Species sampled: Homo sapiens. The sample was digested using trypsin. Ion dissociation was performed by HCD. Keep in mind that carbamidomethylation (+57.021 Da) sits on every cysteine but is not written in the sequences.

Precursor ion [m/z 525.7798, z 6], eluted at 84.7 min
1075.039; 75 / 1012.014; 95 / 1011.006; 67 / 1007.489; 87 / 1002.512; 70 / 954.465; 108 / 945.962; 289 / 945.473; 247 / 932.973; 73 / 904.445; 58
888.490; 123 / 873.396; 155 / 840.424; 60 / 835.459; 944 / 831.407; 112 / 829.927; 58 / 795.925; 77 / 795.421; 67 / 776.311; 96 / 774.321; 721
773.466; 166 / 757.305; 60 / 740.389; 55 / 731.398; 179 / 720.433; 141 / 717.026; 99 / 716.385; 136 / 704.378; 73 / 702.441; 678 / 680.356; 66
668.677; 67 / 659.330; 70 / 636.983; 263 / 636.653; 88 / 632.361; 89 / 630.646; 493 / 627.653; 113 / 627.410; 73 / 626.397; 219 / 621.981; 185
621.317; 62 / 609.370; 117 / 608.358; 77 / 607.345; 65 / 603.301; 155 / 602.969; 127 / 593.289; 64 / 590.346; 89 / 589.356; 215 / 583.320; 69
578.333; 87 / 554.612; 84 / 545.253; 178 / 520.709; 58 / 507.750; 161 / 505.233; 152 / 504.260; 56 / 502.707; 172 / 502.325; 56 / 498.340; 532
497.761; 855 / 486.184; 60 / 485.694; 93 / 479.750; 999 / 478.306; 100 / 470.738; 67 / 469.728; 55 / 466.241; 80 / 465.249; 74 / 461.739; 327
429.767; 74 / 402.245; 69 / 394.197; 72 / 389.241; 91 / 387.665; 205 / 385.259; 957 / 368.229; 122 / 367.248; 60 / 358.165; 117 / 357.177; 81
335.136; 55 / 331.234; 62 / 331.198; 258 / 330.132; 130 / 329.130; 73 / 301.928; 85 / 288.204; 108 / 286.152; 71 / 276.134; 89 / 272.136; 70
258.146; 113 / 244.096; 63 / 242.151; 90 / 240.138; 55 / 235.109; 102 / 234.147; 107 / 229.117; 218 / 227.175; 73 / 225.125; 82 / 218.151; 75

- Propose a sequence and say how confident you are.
  IDVHLHDALGRPHQCGTIQLDFQLPLR (99%)

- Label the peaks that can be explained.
  229.117	b2
242.151	int. ALG
288.204	y2
357.177	int. QLD
367.248	y3-H2O
368.229	y3-NH3
385.259	y3
465.249	b4
498.340	y4
578.333	b5
602.969	b16+++
603.301	b16+++ M+1
609.370	y5-NH3
626.397	y5
636.653	b17+++
717.026	b19+++
731.398	b13++
773.466	y6
795.421	b14++
795.925	b14++ M+1
888.490	y7
945.473	b17-H2O++
945.962	b17-NH3++
954.465	b17++
1002.512	b18-NH3++
1011.006	b18++
1075.039	b19++
Likely co-fragmented peptide: DVDLEFLAK, charge 2, m/z 525.28; its peaks: y2 218.151, b3 330.132, y3 331.234, y4 478.306, y5 607.345, y6 720.433, y7 835.459